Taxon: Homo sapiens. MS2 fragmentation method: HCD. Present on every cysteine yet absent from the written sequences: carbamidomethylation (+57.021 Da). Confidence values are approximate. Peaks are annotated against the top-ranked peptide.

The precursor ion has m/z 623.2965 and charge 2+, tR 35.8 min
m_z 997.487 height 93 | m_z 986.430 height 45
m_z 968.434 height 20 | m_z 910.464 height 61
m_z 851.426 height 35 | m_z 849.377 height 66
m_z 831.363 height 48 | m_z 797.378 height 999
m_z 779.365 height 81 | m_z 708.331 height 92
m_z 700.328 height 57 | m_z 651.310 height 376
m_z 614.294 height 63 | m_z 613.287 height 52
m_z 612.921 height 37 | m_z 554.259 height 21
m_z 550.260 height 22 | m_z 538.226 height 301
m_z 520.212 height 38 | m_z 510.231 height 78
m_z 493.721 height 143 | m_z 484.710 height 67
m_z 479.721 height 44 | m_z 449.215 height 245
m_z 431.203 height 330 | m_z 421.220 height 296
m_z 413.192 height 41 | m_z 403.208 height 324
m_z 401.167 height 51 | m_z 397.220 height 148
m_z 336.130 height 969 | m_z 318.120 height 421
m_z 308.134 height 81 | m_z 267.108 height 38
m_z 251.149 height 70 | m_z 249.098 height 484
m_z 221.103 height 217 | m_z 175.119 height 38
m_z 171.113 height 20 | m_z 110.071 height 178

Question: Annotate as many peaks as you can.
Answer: 397.22 [y4]; 613.29 [y6 +SE]; 700.33 [y7 +S]; 797.38 [y8 +P]; 910.46 [y9 +L]; 997.49 [y10 +S]; 249.10 [b2 +[Gln->pyro-Glu]-QH]; 336.13 [b3 +S]; 449.22 [b4 +L]; 849.38 [b8]; 986.43 [b9 +H]; 493.72 [b9²⁺]; 550.26 [b10²⁺ +L]; 779.37 [y8-H2O]; 318.12 [b3-H2O]; 431.20 [b4-H2O]; 831.36 [b8-H2O]; 968.43 [b9-H2O]; 484.71 [b9-H2O²⁺]; 221.10 [a2]; 308.13 [a3]; 421.22 [a4]; 614.29 [precursor-H2O²⁺]; 171.11 [LG internal]; 251.15 [HL internal]; 267.11 [EH internal]; 401.17 [PSSE internal]; 538.23 [PSSEH internal]; 651.31 [PSSEHL internal]; 110.07 [Imm-H]

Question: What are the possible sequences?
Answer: [Gln->pyro-Glu]-QHSLPSSEHLGA, probability 99%